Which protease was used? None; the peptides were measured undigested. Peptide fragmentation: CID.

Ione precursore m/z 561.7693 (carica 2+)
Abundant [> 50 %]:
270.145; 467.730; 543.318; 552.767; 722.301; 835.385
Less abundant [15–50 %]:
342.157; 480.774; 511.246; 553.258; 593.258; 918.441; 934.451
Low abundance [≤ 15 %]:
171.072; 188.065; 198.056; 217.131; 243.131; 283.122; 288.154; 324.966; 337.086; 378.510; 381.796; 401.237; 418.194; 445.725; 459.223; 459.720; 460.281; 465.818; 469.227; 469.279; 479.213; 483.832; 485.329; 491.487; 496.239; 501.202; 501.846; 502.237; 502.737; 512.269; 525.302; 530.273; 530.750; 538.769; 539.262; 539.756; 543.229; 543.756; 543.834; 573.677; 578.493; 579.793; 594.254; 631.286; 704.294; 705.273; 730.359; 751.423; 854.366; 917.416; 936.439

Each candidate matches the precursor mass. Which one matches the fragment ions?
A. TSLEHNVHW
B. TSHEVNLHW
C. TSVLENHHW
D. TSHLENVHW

C fits best.

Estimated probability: 0.99
What each peak is: 835.385 is y6, 467.730 is y7^2, 722.301 is y5, 270.145 is b3-H2O, 552.767 is precursor-H2O^2, 553.258 is precursor-NH3^2, 511.246 is y8^2, 593.258 is y4, 934.451 is y7, 918.441 is b8, 342.157 is y2, 704.294 is y5-H2O, 479.213 is y3, 288.154 is b3, 418.194 is y6^2, 459.720 is b8^2, 705.273 is y5-NH3, 512.269 is b5-H2O, 502.737 is y8-NH3^2, 401.237 is b4, 530.273 is b5, 502.237 is y8-H2O^2, 917.416 is y7-NH3, 459.223 is y7-NH3^2